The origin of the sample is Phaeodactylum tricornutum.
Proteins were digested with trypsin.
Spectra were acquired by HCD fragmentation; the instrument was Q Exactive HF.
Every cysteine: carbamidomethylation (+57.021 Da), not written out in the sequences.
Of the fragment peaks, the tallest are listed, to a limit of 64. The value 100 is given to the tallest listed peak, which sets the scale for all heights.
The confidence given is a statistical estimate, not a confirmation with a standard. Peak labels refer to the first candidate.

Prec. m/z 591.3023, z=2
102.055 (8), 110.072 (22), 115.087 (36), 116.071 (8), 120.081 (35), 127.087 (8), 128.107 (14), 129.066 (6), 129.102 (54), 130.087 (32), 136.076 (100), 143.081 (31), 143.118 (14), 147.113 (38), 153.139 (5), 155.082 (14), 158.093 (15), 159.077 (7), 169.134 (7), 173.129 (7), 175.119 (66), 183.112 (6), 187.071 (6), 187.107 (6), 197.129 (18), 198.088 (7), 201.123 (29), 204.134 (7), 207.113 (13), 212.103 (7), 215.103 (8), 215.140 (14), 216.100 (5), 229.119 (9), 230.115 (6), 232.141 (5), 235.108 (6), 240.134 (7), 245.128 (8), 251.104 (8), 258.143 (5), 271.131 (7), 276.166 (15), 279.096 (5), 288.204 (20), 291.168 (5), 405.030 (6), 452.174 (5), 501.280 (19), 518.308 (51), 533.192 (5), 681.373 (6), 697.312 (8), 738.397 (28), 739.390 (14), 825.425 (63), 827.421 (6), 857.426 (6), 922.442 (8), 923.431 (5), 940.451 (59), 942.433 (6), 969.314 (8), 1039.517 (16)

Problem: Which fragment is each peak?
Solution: a2 115.087 | imm F 120.081 | imm Y 136.076 | b2 143.081 | y1-NH3 158.093 | y1 175.119 | internal VD-CO 187.107 | internal VD 215.103 | internal PF 245.128 | y4-NH3 501.280 | y4 518.308 | y5 681.373 | y6 738.397 | y7 825.425 | y8-H2O 922.442 | y8-NH3 923.431 | y8 940.451 | y9 1039.517

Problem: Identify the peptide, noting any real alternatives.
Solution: AAVDSGYPFVR
Reliability: 99%

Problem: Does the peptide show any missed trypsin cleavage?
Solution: Zero missed sites.

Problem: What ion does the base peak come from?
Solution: The peak at m/z 136.076 belongs to imm Y, i.e. the immonium ion of tyrosine.

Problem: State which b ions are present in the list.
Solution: b2.